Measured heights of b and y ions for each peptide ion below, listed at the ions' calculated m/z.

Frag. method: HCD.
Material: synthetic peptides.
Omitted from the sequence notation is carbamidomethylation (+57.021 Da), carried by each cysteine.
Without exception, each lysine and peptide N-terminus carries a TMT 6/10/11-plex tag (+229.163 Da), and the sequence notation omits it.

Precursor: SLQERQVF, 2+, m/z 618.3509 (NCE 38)
166.086: 22 <y1>
265.155: 13 <y2>
317.202: 33 <b1>
422.248: 100 <b5^2+>
430.286: 44 <b2>
486.277: 53 <b6^2+>
535.811: 20 <b7^2+>
549.314: 33 <y4>
558.345: 59 <b3>
678.357: 13 <y5>
687.387: 39 <b4>
919.500: 18 <y7>

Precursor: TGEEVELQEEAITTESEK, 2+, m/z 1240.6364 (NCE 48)
331.218: 26 <b1>
376.276: 33 <y1>
388.239: 22 <b2>
505.318: 9 <y2>
517.282: 69 <b3>
592.350: 17 <y3>
646.325: 100 <b4>
721.393: 4 <y4>
745.393: 37 <b5>
822.441: 5 <y5>
874.436: 53 <b6>
923.488: 3 <y6>
987.520: 12 <b7>
1115.578: 6 <b8>
1244.621: 5 <b9>
1373.663: 2 <b10>

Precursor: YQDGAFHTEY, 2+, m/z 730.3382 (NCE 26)
182.081: 1 <y1>
393.234: 5 <b1>
412.171: 7 <y3>
521.292: 5 <b2>
524.756: 93 <b7^2+>
549.230: 26 <y4>
575.280: 96 <b8^2+>
636.319: 42 <b3>
639.801: 100 <b9^2+>
693.341: 8 <b4>
696.299: 6 <y5>
764.378: 47 <b5>
824.357: 8 <y7>
911.446: 97 <b6>
1048.505: 16 <b7>

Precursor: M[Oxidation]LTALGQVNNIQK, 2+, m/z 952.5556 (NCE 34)
376.276: 92 <y1>
377.206: 51 <b1>
490.290: 28 <b2>
504.334: 100 <y2>
591.337: 27 <b3>
617.418: 29 <y3>
621.872: 2 <y9^2+>
662.374: 36 <b4>
731.461: 30 <y4>
775.459: 35 <b5>
832.480: 10 <b6>
845.504: 64 <y5>
944.573: 58 <y6>
960.539: 16 <b7>
1059.607: 11 <b8>
1072.631: 17 <y7>
1129.653: 85 <y8>
1173.650: 4 <b9>
1242.737: 35 <y9>
1287.693: 6 <b10>
1313.774: 33 <y10>
1400.777: 6 <b11>
1414.822: 23 <y11>
1527.906: 16 <y12>

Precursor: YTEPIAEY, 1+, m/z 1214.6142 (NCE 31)
182.081: 1 <y1>
382.161: 2 <y3>
393.234: 40 <b1>
494.281: 41 <b2>
592.298: 10 <y5>
623.324: 100 <b3>
720.377: 24 <b4>
833.461: 24 <b5>
904.498: 14 <b6>
1033.540: 6 <b7>

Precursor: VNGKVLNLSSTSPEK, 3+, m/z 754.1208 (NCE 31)
376.276: 33 <y1>
535.360: 33 <b6^2+>
592.382: 100 <b7^2+>
602.371: 100 <y3>
648.924: 67 <b8^2+>
689.403: 33 <y4>
692.440: 67 <b9^2+>
735.956: 33 <b10^2+>
786.480: 33 <b11^2+>
829.996: 67 <b12^2+>
877.483: 33 <y6>
964.515: 67 <y7>
966.562: 33 <y14^2+>

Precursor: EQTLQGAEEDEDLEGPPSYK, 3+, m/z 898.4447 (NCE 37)
359.213: 10 <b1>
362.216: 42 <y4^2+>
376.276: 68 <y1>
410.742: 85 <y5^2+>
439.253: 4 <y6^2+>
487.271: 12 <b2>
539.339: 39 <y2>
588.319: 41 <b3>
626.371: 44 <y3>
701.403: 64 <b4>
723.424: 100 <y4>
820.477: 82 <y5>
829.462: 75 <b5>
877.498: 91 <y6>
886.483: 37 <b6>
957.520: 48 <b7>
1006.541: 16 <y7>
1086.563: 23 <b8>
1215.605: 10 <b9>
1330.632: 7 <b10>

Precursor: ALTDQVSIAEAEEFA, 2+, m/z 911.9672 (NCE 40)
237.123: 14 <y2>
301.207: 23 <b1>
414.291: 23 <b2>
515.339: 20 <b3>
630.366: 77 <b4>
758.425: 100 <b5>
857.493: 37 <b6>
944.525: 48 <b7>
1057.609: 9 <b8>
1128.646: 7 <b9>
1257.689: 4 <b10>

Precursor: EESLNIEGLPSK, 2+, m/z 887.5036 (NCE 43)
359.213: 39 <b1>
376.276: 42 <y1>
463.308: 13 <y2>
488.255: 48 <b2>
560.361: 100 <y3>
575.287: 57 <b3>
673.445: 7 <y4>
688.371: 32 <b4>
730.466: 13 <y5>
802.414: 67 <b5>
859.509: 7 <y6>
915.498: 13 <b6>
972.593: 3 <y7>
1044.541: 14 <b7>
1086.636: 2 <y8>
1101.562: 18 <b8>
1214.647: 4 <b9>